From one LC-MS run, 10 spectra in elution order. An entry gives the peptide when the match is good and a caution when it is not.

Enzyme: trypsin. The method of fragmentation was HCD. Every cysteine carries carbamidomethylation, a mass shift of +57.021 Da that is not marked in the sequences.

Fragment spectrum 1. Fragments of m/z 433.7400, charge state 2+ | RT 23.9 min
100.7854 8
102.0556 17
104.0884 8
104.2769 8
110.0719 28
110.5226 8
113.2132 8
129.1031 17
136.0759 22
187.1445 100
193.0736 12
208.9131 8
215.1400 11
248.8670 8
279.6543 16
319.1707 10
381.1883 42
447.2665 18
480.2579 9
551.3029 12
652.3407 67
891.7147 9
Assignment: TLTAVHD[Dehydrated]K (moderate)
Annotation: y3 +HD[Dehydrated]K = 381.1883; y4 +V = 480.2579; y5 +A = 551.3029; y6 +T = 652.3407; b2 +TL = 215.1400; y1-H2O = 129.1031; a2 = 187.1445; imm H = 110.0719

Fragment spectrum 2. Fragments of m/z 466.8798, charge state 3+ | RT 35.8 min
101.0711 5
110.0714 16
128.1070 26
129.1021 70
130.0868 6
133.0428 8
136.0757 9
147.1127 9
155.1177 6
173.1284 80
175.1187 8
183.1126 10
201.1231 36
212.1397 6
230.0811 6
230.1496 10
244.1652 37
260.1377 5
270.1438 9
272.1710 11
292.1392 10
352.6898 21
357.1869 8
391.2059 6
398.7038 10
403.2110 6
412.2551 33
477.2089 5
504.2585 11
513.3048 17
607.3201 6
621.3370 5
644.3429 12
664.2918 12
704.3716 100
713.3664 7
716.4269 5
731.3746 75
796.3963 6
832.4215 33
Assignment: PGHVQTDCTMPR (strong)
Formula: C56H91N19O19S2; Mass error: -0.3 ppm; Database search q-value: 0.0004
Annotation: y1 +R = 175.1187; y2 +P = 272.1710; y3 +M = 403.2110; y4 +T = 504.2585; y5 +C = 664.2918; b3 +PGH = 292.1392; b4 +V = 391.2059; b5²⁺ +Q = 260.1377; imm Q = 101.0711; imm H = 110.0714; imm C(cam) = 133.0428

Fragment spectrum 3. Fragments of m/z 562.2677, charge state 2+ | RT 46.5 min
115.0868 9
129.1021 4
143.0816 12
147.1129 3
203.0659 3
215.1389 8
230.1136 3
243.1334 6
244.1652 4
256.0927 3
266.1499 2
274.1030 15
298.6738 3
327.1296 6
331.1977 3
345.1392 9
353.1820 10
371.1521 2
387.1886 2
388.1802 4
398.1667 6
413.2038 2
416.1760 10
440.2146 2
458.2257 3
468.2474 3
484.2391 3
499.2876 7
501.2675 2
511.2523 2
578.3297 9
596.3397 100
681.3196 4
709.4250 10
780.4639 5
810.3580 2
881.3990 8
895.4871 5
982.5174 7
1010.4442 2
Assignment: LEAESW[Trp->Kynurenin]QEK (weak)
Annotation: y1 +K = 147.1129; y5 = 681.3196; y6 +E = 810.3580; y7 +A = 881.3990; y8 +E = 1010.4442; b2 +LE = 243.1334; y1-H2O = 129.1021; y3-NH3 = 387.1886; a2 = 215.1389

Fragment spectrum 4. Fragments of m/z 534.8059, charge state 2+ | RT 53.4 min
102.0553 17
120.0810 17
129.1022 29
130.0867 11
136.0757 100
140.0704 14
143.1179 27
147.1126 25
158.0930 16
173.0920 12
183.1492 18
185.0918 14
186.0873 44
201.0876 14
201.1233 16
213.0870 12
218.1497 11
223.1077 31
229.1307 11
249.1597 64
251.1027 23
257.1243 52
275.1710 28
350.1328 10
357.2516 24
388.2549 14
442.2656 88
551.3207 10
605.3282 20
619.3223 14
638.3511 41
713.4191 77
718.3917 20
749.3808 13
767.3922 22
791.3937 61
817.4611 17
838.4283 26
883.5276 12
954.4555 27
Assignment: NAAVPASTPLK (very strong)
Formula: C47H81N13O15; Mass error: -0.2 ppm; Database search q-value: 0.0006; Cleavage: one end was not made by the enzyme
Annotation: y1 +K = 147.1126; y3 +PL = 357.2516; y7 = 713.4191; y9 +AV = 883.5276; y9²⁺ = 442.2656; b2 +NA = 186.0873; b3 +A = 257.1243; y1-H2O = 129.1022; y1-NH3 = 130.0867; a2 = 158.0930; a3 = 229.1307

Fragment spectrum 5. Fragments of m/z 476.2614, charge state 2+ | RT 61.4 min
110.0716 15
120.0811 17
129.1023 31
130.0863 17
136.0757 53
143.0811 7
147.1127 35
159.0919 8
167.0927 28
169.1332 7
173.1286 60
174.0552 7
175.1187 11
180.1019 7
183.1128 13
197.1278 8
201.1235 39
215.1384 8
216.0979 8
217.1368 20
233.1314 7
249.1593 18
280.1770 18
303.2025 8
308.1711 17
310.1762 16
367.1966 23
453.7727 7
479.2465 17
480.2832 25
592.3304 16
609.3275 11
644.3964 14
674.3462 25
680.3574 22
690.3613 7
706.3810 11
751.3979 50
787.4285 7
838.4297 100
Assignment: ISAAELGYK (very strong)
Formula: C43H70N10O14; Mass error: +1.0 ppm; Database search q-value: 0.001; Cleavage: one end was not made by the enzyme
Annotation: y1 +K = 147.1127; y2 +Y = 310.1762; y3 +G = 367.1966; y4 +L = 480.2832; y5 +E = 609.3275; y6 +A = 680.3574; y7 +A = 751.3979; y8 +S = 838.4297; b2 +IS = 201.1235; y1-H2O = 129.1023; y1-NH3 = 130.0863; b2-H2O = 183.1128; a2 = 173.1286; int(AA) = 143.0811; imm Y = 136.0757

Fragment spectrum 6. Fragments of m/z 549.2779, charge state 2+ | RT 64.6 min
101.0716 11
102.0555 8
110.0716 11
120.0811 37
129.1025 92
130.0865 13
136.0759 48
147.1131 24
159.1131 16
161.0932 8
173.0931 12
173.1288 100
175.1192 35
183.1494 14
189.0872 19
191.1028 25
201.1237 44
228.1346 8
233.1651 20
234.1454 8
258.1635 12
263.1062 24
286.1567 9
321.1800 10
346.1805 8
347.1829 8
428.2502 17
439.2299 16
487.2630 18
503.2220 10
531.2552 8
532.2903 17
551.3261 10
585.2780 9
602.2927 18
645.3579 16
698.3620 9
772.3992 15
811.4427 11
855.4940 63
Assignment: TVAGGAYTVSTA (weak)
Annotation: y2 +TA = 191.1028; b2 +TV = 201.1237; y2-H2O = 173.0931; b6-H2O = 439.2299; b7-H2O = 602.2927; a2 = 173.1288; int(VAG) = 228.1346; imm Y = 136.0759

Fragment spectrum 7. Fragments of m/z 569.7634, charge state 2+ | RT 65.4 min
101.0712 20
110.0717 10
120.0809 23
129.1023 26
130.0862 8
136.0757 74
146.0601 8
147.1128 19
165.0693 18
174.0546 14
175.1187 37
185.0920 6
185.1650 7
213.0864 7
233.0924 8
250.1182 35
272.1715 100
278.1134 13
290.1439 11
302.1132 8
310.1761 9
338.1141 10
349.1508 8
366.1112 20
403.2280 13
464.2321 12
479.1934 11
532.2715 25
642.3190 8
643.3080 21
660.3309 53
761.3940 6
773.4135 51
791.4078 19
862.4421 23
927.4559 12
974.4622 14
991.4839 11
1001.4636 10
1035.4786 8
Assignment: M[Oxidation]W[Dioxidation]LQEIDR (strong)
Formula: C48H75N13O17S; Mass error: -0.2 ppm; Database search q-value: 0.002
Annotation: y1 +R = 175.1187; y2 +D = 290.1439; y3 +I = 403.2280; y4 +E = 532.2715; y5 +Q = 660.3309; y6 +L = 773.4135; y7 +W[Dioxidation] = 991.4839; b2 +M[Oxidation]W[Dioxidation] = 366.1112; b3 +L = 479.1934; y5-H2O = 642.3190; y5-NH3 = 643.3080; y7-NH3 = 974.4622; b2-CH4SO = 302.1132; a2 = 338.1141; imm Q = 101.0712

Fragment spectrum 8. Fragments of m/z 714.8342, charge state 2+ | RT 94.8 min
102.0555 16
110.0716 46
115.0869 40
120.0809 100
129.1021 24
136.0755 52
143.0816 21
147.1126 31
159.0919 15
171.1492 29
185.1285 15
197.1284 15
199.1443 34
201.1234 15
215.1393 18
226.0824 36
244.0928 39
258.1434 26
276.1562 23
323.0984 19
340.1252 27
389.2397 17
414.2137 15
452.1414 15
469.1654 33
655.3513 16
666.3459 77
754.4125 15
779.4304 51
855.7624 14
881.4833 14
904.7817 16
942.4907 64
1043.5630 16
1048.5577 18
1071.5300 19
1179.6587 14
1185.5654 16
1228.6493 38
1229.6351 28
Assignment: ENNEYISW[Trp->Kynurenin]LEK (strong)
Formula: C63H93N15O23; Mass error: -2.1 ppm; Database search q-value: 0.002
Annotation: y1 +K = 147.1126; y2 +E = 276.1562; y3 +L = 389.2397; y5 +SW[Trp->Kynurenin] = 666.3459; y6 +I = 779.4304; y7 +Y = 942.4907; y8 +E = 1071.5300; b2 +EN = 244.0928; y1-H2O = 129.1021; y2-H2O = 258.1434; b2-H2O = 226.0824; b3-H2O = 340.1252; b4-H2O = 469.1654; a1 = 102.0555; int(IS) = 201.1234; imm Y = 136.0755; imm W = 159.0919

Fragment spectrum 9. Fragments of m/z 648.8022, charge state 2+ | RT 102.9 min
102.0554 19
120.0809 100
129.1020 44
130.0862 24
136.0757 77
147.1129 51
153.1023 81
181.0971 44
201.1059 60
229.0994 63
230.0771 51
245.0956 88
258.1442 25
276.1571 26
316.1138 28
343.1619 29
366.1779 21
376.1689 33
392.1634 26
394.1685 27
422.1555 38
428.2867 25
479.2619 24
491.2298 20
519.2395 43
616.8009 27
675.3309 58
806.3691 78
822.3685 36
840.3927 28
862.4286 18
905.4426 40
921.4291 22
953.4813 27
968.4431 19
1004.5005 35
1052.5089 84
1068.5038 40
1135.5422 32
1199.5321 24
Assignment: PM[Oxidation]FVMGVNEEK (strong)
Formula: C56H89N13O18S2; Mass error: +0.7 ppm; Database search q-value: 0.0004; Cleavage: one end was not made by the enzyme
Annotation: y1 +K = 147.1129; y2 +E = 276.1571; y4 +NE = 519.2395; y6 +GV = 675.3309; y7 +M = 806.3691; y8 +V = 905.4426; y9 +F = 1052.5089; y10 +M[Oxidation] = 1199.5321; b2 +PM[Oxidation] = 245.0956; b3 +F = 392.1634; b4 +V = 491.2298; y1-H2O = 129.1020; y1-NH3 = 130.0862; y2-H2O = 258.1442; y10-CH4SO = 1135.5422; b2-CH4SO = 181.0971; parent-CH4SO²⁺ = 616.8009; int(VNE) = 343.1619; imm E = 102.0554; imm F = 120.0809

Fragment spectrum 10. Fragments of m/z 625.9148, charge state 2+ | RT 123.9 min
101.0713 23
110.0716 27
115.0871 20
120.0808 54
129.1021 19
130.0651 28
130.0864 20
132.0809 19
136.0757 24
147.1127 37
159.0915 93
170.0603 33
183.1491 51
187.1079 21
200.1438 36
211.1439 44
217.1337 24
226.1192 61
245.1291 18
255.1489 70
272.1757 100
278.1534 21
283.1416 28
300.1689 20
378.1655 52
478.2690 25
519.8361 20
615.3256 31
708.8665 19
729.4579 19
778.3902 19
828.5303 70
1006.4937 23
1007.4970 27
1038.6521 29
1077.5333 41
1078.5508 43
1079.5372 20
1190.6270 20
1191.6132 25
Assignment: VLPIVLLNTLR (weak)
Annotation: y6 = 729.4579; y7 +V = 828.5303; y9 +PI = 1038.6521; y9²⁺ = 519.8361